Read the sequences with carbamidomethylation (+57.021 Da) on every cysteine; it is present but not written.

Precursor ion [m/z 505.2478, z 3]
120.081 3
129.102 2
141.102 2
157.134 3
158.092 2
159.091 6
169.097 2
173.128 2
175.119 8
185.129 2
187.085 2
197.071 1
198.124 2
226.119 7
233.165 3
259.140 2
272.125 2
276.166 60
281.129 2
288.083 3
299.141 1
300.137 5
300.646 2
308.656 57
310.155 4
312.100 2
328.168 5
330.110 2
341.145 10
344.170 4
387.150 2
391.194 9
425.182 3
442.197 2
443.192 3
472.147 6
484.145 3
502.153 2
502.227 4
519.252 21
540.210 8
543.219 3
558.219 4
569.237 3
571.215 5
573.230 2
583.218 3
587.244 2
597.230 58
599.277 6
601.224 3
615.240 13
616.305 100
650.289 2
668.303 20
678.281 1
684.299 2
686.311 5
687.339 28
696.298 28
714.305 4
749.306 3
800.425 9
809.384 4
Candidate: [Formyl]-LWDDGVIAPQDTR (0.85); alternatively another sequence or form (0.15)
Mods: formylation on the N-terminus
Molecular formula: C66H100N18O23
Explained intensity: 85%
Cleavages seen: 11 of 12
Protein match: Propionyl CoA carboxylase beta subunit (lpg1827, Q5ZUH1)
Position in protein: 498-510
Organism: Legionella pneumophila
Observed mass: 1512.722 Da
Order taken from the database: L1-W2
Matched peaks:
y1: 175.119
y2: 276.166
y3: 391.194
y4: 519.252
y5: 616.305
y5++: 308.656
y6: 687.339
y6++: 344.170
y7: 800.425
b2: 328.168
b3: 443.192
b4: 558.219
b5: 615.240
b6: 714.305
y1-NH3: 158.092
y2-NH3: 259.140
y4-NH3: 502.227
y5-NH3: 599.277
b2-H2O: 310.155
b3-H2O: 425.182
b4-H2O: 540.210
b5-H2O: 597.230
b6-H2O: 696.298
b7-H2O: 809.384
a5: 587.244
a6: 686.311
internal AP-CO: 141.102
internal IA-CO: 157.134
internal AP: 169.097
internal IA: 185.129
internal PQ-CO: 198.124
internal PQ: 226.119
internal DGV: 272.125
internal DDG: 288.083
internal PQD: 341.145
internal DDGV: 387.150
Imm-W: 159.091

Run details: Species in the dataset: Legionella pneumophila subsp. pneumophila and Legionella pneumophila subsp. pneumophila str. Philadelphia 1. The sample: strain: Philadelphia 1 (ATCC 33152); extract: StrepXT affinity purification, SDS-PAGE gel band. Digestion: trypsin. These spectra were measured on Orbitrap Exploris 240.